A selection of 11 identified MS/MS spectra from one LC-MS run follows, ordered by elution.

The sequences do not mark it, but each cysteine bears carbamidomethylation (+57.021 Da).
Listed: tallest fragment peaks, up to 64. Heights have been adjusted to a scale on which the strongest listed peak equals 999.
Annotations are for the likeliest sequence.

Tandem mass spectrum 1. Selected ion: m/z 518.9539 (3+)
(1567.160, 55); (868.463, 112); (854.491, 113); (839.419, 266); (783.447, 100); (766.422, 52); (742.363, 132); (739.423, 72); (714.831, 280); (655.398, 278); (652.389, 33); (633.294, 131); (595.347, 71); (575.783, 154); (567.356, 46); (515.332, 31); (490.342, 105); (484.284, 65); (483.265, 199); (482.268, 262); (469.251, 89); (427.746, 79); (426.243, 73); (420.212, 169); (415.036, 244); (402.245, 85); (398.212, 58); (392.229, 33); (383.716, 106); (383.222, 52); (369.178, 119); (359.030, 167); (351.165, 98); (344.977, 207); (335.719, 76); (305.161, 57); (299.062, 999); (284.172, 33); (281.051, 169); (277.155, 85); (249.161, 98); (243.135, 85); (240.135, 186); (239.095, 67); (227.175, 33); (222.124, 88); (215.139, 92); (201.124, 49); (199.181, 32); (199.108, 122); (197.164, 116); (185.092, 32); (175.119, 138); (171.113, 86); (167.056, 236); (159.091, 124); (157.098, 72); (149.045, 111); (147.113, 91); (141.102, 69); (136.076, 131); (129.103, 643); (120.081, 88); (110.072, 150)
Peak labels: 147.113 (y1 +K) | 284.172 (y2 +H) | 398.212 (y3 +N) | 469.251 (y4 +A) | 742.363 (y6 +SW) | 839.419 (y7 +P) | 420.212 (y7 2+) | 129.103 (y1-H2O) | 110.072 (imm(H)) | 136.076 (imm(Y)) | 159.091 (imm(W))
Match: KIYIPTPSWANHK
How sure: 90%
Runners-up: none in contention

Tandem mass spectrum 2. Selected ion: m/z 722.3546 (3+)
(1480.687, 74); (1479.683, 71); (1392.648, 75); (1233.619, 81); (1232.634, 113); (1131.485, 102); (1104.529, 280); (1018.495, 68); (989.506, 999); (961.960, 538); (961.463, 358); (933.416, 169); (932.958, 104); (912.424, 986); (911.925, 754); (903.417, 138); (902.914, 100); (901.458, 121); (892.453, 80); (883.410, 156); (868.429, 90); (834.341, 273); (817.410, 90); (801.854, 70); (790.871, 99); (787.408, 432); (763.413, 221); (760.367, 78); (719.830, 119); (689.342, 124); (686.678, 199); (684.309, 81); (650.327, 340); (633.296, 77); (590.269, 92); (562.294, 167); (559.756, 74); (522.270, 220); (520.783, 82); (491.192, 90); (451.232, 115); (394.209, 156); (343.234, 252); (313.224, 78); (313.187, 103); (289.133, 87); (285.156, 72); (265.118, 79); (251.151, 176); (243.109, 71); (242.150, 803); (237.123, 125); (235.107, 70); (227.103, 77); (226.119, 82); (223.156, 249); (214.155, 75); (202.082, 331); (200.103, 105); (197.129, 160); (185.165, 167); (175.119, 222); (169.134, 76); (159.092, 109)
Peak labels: 1131.485 (y10) | 684.309 (y12 2+ +HV) | 719.830 (y13 2+ +A) | 868.429 (y16 2+ +ALL) | 932.958 (y17 2+ +E) | 202.082 (b2 +SN) | 289.133 (y2-H2O)
Match: SNVEALLAHVSGQEAHSQCK
How sure: 90%
Runners-up: none in contention

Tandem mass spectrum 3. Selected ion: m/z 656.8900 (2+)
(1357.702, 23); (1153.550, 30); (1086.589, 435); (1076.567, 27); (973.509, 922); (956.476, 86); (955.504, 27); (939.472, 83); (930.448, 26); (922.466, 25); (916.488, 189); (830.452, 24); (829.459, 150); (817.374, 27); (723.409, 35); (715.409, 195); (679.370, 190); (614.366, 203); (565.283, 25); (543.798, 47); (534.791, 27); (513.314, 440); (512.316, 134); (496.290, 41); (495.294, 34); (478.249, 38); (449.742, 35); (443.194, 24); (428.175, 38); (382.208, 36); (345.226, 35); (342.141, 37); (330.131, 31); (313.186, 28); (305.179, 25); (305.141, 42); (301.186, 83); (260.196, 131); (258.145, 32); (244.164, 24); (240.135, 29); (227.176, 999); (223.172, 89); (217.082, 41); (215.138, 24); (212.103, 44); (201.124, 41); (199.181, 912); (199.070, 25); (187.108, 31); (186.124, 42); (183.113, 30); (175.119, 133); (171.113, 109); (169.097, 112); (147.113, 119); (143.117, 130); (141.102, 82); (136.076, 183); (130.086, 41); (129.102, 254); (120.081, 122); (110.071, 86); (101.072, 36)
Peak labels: 175.119 (y1 +R) | 345.226 (y3 +GL) | 513.314 (y5 +PA) | 614.366 (y6 +T) | 715.409 (y7 +T) | 829.459 (y8 +N) | 916.488 (y9 +S) | 973.509 (y10 +G) | 1086.589 (y11 +I) | 543.798 (y11 2+) | 227.176 (b2 +IL) | 496.290 (y5-NH3) | 449.742 (y9-H2O 2+) | 955.504 (y10-H2O) | 956.476 (y10-NH3) | 478.249 (y10-H2O 2+) | 534.791 (y11-H2O 2+) | 199.181 (a2) | 141.102 (int PA-CO) | 143.117 (int IG-CO) | 169.097 (int PA) | 171.113 (int IG) | 240.135 (int IGS-H2O) | 258.145 (int IGS)
Match: ILIGSNTTPAGLR
How sure: 90%
Runners-up: none in contention

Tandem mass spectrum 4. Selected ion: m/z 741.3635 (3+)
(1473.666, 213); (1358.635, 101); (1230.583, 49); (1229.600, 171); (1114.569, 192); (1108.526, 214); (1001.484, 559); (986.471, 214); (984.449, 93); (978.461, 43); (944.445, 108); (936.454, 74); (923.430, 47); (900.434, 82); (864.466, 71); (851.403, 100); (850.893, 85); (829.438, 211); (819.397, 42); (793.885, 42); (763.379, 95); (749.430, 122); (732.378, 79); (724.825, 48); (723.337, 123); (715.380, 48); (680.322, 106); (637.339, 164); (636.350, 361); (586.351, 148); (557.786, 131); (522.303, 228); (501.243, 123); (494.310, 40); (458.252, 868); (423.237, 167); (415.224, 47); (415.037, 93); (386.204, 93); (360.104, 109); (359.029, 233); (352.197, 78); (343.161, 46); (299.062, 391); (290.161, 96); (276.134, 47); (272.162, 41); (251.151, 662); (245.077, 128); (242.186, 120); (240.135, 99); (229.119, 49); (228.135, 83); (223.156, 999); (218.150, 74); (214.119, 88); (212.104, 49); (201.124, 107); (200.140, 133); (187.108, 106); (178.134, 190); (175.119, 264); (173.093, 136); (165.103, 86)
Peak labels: 175.119 (y1 +R) | 458.252 (y3 +PW) | 586.351 (y4 +K) | 715.380 (y5 +E) | 829.438 (y6 +N) | 415.224 (y6 2+) | 944.445 (y7 +D) | 1001.484 (y8 +G) | 501.243 (y8 2+) | 1114.569 (y9 +L) | 557.786 (y9 2+) | 1229.600 (y10 +D) | 1358.635 (y11 +E) | 1473.666 (y12 +D) | 793.885 (y13 2+ +I) | 850.893 (y14 2+ +N) | 900.434 (y15 2+ +V) | 986.471 (y17 2+ +TA) | 251.151 (b2 +HI) | 352.197 (b3 +T) | 423.237 (b4 +A) | 522.303 (b5 +V) | 636.350 (b6 +N) | 749.430 (b7 +I) | 864.466 (b8 +D) | 1108.526 (b10 +ED) | 984.449 (y8-NH3) | 223.156 (a2) | 494.310 (a5) | 173.093 (int TA) | 200.140 (int NI-CO) | 201.124 (int ID-CO) | 214.119 (int VN) | 228.135 (int NI) | 229.119 (int ID) | 245.077 (int DE) | 272.162 (int TAV) | 343.161 (int NID) | 360.104 (int DED) | 386.204 (int TAVN)
Match: HITAVNIDEDLGDNEKPWR
How sure: 99%
Runners-up: none in contention

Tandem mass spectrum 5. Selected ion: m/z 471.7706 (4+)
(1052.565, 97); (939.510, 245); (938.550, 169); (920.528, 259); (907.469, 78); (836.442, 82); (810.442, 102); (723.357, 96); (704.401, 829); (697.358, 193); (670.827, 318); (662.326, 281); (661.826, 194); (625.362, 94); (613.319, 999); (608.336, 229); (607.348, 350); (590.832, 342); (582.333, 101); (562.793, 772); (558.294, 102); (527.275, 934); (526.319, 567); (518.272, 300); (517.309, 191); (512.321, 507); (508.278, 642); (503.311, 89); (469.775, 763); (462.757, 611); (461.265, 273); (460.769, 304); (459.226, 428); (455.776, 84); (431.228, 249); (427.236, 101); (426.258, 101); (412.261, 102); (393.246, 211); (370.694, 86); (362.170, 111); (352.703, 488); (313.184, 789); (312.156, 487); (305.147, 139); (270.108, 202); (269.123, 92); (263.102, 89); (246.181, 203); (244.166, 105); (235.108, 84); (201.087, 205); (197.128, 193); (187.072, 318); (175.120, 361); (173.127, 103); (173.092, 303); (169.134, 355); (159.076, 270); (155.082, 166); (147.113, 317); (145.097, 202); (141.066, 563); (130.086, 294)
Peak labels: 147.113 (y1 +K) | 246.181 (y2 +V) | 393.246 (y3 +F) | 197.128 (y3 2+) | 508.278 (y4 +D) | 607.348 (y5 +V) | 704.401 (y6 +P) | 352.703 (y6 2+) | 426.258 (b8 2+) | 938.550 (b9 +S) | 469.775 (b9 2+) | 526.319 (b10 2+ +L) | 590.832 (b11 2+ +E) | 130.086 (y1-NH3) | 920.528 (b9-H2O) | 460.769 (b9-H2O 2+) | 461.265 (b9-NH3 2+) | 517.309 (b10-H2O 2+) | 582.333 (b11-NH3 2+) | 312.156 (int PVD) | 362.170 (int VDF) | 459.226 (int PVDF) | 558.294 (int PVDFV)
Match: KLDARPGLSLEPVDFVK
How sure: 99%
Runners-up: none in contention

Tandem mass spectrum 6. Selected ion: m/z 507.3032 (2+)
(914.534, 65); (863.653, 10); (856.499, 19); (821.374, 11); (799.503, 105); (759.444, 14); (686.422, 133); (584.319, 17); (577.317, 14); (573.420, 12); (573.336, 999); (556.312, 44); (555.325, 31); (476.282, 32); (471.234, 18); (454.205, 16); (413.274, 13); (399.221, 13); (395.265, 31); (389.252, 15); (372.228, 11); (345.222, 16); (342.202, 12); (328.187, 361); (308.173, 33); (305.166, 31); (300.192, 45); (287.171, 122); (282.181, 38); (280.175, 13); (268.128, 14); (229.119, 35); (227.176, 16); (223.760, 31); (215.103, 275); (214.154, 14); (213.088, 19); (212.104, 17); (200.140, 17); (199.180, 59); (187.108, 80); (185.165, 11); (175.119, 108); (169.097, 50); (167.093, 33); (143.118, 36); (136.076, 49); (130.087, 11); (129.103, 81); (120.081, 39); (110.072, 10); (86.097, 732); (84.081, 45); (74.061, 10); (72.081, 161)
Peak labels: 175.119 (y1 +R) | 389.252 (y3 +TL) | 476.282 (y4 +S) | 573.336 (y5 +P) | 287.171 (y5 2+) | 686.422 (y6 +L) | 799.503 (y7 +L) | 914.534 (y8 +D) | 215.103 (b2 +VD) | 328.187 (b3 +L) | 372.228 (y3-NH3) | 555.325 (y5-H2O) | 556.312 (y5-NH3) | 187.108 (a2) | 300.192 (a3) | 199.180 (int LL-CO) | 227.176 (int LL) | 229.119 (int DL) | 342.202 (int DLL) | 399.221 (int LPST) | 72.081 (imm(V)) | 74.061 (imm(T)) | 86.097 (imm(L/I))
Match: VDLLPSTLR
How sure: 99%
Runners-up: none in contention

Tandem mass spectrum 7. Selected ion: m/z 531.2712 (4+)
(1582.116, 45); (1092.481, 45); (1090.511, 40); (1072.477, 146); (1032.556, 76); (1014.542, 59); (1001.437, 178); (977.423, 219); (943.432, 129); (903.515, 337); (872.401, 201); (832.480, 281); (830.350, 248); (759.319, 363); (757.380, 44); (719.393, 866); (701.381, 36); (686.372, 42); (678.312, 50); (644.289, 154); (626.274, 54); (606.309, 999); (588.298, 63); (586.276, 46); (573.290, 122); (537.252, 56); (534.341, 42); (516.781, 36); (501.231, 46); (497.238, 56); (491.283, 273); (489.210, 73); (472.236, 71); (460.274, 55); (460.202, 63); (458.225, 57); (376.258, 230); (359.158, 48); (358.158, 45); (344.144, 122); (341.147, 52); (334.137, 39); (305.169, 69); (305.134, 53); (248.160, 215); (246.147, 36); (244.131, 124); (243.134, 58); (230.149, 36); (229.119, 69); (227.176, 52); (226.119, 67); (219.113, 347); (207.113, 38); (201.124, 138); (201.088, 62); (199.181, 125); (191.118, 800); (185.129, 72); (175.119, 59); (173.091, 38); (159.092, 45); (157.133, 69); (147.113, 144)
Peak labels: 147.113 (y1 +K) | 248.160 (y2 +T) | 376.258 (y3 +K) | 491.283 (y4 +D) | 246.147 (y4 2+) | 606.309 (y5 +D) | 719.393 (y6 +I) | 832.480 (y7 +L) | 903.515 (y8 +A) | 1032.556 (y9 +E) | 516.781 (y9 2+) | 219.113 (b2 +FA) | 334.137 (b3 +D) | 977.423 (b9) | 489.210 (b9 2+) | 1090.511 (b10 +I) | 230.149 (y2-H2O) | 588.298 (y5-H2O) | 701.381 (y6-H2O) | 1014.542 (y9-H2O) | 191.118 (a2) | 157.133 (int AL-CO) | 173.091 (int EA-CO) | 185.129 (int AL) | 199.181 (int LI-CO) | 201.088 (int EA) | 201.124 (int VE-CO) | 227.176 (int LI) | 229.119 (int VE) | 243.134 (int IE) | 244.131 (int DK) | 344.144 (int VED) | 358.158 (int EDI) | 359.158 (int DDK) | 460.202 (int DDKT)
Match: FADGDKVEDIEALIDDKTK
How sure: 99%
Runners-up: none in contention

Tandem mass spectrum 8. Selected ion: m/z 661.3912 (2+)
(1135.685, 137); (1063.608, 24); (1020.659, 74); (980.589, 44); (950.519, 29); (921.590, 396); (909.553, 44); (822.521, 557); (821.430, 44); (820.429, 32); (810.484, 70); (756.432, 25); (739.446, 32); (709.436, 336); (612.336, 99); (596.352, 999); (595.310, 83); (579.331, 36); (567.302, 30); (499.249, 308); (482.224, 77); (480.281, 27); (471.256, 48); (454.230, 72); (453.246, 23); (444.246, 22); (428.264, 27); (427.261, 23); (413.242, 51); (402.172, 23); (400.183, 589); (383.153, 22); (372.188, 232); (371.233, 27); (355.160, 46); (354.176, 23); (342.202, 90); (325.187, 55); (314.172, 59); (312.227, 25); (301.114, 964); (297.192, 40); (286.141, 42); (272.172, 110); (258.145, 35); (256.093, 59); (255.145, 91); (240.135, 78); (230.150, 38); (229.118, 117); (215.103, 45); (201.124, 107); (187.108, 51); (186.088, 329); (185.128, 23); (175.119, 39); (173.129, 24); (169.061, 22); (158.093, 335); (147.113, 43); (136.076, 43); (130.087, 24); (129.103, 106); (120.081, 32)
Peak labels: 147.113 (y1 +K) | 739.446 (y7) | 810.484 (y8 +A) | 909.553 (y9 +V) | 980.589 (y10 +A) | 229.118 (b2 +DI) | 342.202 (b3 +L) | 413.242 (b4 +A) | 129.103 (y1-H2O) | 130.087 (y1-NH3) | 201.124 (a2)
Match: DILAVATAGHLIK
How sure: 90%
Runners-up: none in contention

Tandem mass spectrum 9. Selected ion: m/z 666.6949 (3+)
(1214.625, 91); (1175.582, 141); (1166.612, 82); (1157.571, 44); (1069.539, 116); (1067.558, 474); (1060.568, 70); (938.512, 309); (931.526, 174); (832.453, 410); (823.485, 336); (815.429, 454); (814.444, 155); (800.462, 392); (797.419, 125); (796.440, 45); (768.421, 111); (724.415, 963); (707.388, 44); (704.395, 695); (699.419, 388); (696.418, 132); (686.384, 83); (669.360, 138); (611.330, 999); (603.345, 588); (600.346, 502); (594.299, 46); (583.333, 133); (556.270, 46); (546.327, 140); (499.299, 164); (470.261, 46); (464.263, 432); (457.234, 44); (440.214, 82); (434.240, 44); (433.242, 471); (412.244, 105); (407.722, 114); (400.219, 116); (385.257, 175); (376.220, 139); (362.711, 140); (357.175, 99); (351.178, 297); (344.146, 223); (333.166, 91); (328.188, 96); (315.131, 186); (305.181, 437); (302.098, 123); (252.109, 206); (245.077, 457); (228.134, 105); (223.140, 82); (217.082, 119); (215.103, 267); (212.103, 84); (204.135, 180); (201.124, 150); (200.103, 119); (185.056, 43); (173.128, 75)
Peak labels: 204.135 (y2 +GK) | 305.181 (y3 +T) | 376.220 (y4 +A) | 433.242 (y5 +G) | 546.327 (y6 +L) | 603.345 (y7 +G) | 704.395 (y8 +T) | 832.453 (y9 +Q) | 931.526 (y10 +V) | 1060.568 (y11 +E) | 1175.582 (y12 +D) | 252.109 (b2 +HN) | 351.178 (b3 +V) | 464.263 (b4 +L) | 611.330 (b5 +F) | 724.415 (b6 +I) | 362.711 (b6 2+) | 823.485 (b7 +V) | 412.244 (b7 2+) | 938.512 (b8 +D) | 1067.558 (b9 +E) | 1166.612 (b10 +V) | 686.384 (y8-H2O) | 814.444 (y9-H2O) | 815.429 (y9-NH3) | 407.722 (y9-H2O 2+) | 1157.571 (y12-H2O) | 333.166 (b3-H2O) | 594.299 (b5-NH3) | 707.388 (b6-NH3) | 583.333 (a5) | 696.418 (a6) | 215.103 (int VD) | 217.082 (int DE-CO) | 228.134 (int VQ) | 245.077 (int DE) | 328.188 (int IVD) | 344.146 (int VDE) | 357.175 (int EVQ) | 400.219 (int QTGL)
Match: HNVLFIVDEVQTGLGATGK
How sure: 99%
Runners-up: none in contention

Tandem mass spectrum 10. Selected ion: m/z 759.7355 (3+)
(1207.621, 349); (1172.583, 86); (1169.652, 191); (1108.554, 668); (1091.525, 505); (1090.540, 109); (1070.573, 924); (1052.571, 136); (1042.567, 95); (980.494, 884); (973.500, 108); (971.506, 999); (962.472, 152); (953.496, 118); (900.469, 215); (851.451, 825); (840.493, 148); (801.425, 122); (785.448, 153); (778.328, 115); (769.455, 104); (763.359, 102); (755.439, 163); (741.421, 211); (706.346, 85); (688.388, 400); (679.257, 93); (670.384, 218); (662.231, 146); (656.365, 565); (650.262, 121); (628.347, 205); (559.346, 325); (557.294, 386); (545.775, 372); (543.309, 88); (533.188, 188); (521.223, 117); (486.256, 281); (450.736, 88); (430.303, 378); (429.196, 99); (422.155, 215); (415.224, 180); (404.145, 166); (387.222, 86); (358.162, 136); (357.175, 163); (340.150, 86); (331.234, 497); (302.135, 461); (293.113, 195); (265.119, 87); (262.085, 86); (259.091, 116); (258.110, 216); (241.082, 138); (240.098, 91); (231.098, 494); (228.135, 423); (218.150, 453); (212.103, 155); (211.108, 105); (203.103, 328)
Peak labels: 218.150 (y2 +AK) | 331.234 (y3 +L) | 430.303 (y4 +V) | 559.346 (y5 +E) | 688.388 (y6 +E) | 851.451 (y7 +Y) | 980.494 (y8 +E) | 1108.554 (y9 +Q) | 1207.621 (y10 +V) | 231.098 (b2 +TE) | 302.135 (b3 +A) | 543.309 (b5 +IK) | 785.448 (b7 +LE) | 900.469 (b8 +D) | 450.736 (b8 2+) | 971.506 (b9 +A) | 486.256 (b9 2+) | 1070.573 (b10 +V) | 1169.652 (b11 +V) | 670.384 (y6-H2O) | 1090.540 (y9-H2O) | 1091.525 (y9-NH3) | 545.775 (y9-H2O 2+) | 953.496 (b9-H2O) | 1052.571 (b10-H2O) | 203.103 (a2) | 228.135 (int VQ) | 240.098 (int QE-H2O) | 241.082 (int EE-H2O) | 258.110 (int QE) | 259.091 (int EE) | 265.119 (int EY-CO) | 293.113 (int EY) | 340.150 (int LED-H2O) | 357.175 (int VQE) | 358.162 (int LED) | 404.145 (int EYE-H2O) | 422.155 (int EYE) | 429.196 (int LEDA) | 521.223 (int YEEV)
Match: TEAIKLEDAVVQEYEEVLAK
How sure: 99%
Runners-up: none in contention

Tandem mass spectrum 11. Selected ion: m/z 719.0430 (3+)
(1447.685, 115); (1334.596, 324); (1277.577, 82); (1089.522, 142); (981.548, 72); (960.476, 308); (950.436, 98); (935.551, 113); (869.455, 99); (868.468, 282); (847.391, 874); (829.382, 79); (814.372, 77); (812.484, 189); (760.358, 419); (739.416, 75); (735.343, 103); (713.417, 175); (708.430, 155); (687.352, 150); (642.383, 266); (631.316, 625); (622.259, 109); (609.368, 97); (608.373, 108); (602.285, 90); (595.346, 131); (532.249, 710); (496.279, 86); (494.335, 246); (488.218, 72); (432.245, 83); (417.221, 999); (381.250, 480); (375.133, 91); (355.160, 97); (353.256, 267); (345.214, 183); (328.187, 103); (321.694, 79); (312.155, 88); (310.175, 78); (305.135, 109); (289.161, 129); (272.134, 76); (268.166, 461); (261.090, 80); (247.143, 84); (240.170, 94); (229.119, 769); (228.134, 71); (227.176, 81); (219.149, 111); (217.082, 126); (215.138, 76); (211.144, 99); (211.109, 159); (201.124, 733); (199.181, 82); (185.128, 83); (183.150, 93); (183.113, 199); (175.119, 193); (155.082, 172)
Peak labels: 175.119 (y1 +R) | 289.161 (y2 +N) | 417.221 (y4 +GA) | 532.249 (y5 +D) | 631.316 (y6 +V) | 760.358 (y7 +E) | 847.391 (y8 +S) | 960.476 (y9 +L) | 1089.522 (y10 +E) | 1277.577 (y12 +GM) | 1334.596 (y13 +G) | 1447.685 (y14 +I) | 229.119 (b2 +EV) | 328.187 (b3 +V) | 595.346 (b6 +PGL) | 708.430 (b7 +I) | 935.551 (b10 +IGG) | 272.134 (y2-NH3) | 829.382 (y8-H2O) | 211.109 (b2-H2O) | 310.175 (b3-H2O) | 201.124 (a2) | 155.082 (int PG) | 199.181 (int LI-CO) | 217.082 (int SE) | 227.176 (int LI) | 228.134 (int IGG) | 261.090 (int ME) | 268.166 (int PGL) | 375.133 (int GGME) | 381.250 (int PGLI) | 494.335 (int PGLII)
Match: EVVPGLIIGGMELSEVDGANR
How sure: 99%
Runners-up: none in contention

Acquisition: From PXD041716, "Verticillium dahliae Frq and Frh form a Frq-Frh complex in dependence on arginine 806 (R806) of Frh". The biological source of the sample is Verticillium dahliae JR2. Mycelia grown 2 days in simulated xylem medium in light; GFP-trap pull-down; chloroform-methanol extraction; trypsin digestion with RapiGest; StageTip cleanup; LC-MS/MS on Q Exactive HF (HCD); MaxQuant/Perseus label-free analysis. Peptides were produced with trypsin as the protease. Acquired on Q Exactive HF with HCD.